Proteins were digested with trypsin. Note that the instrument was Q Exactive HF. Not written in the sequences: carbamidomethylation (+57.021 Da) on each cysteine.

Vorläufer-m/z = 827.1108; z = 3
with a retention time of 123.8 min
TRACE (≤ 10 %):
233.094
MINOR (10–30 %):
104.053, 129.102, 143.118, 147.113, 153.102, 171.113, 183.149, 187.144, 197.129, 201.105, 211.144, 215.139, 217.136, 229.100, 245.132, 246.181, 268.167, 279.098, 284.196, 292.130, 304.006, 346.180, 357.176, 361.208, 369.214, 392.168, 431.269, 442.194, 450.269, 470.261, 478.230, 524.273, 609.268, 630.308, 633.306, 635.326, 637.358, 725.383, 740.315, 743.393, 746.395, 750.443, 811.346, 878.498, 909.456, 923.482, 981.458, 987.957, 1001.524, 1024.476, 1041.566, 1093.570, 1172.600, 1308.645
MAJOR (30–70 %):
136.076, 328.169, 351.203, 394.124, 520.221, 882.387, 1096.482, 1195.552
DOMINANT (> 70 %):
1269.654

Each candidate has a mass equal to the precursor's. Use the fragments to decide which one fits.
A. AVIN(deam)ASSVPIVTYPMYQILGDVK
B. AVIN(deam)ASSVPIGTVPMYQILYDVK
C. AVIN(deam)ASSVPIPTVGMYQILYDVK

B

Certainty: fairly high, 95%
Fragment assignments:
1269.654  y10
328.169  int. VPM
136.076  immonium Y
520.221  int. PMYQ
1041.566  y8
743.393  b8
171.113  b2
246.181  y2
143.118  a2
633.306  int. PMYQI
637.358  y5
725.383  b8-H2O
746.395  int. PMYQIL
104.053  immonium M
635.326  y10 2+
147.113  y1
153.102  b2-H2O
524.273  y4
750.443  y6
878.498  y7
361.208  y3
129.102  y1-H2O
1172.600  y9
470.261  b5
284.196  b3
268.167  int. PIG
369.214  int. PIGT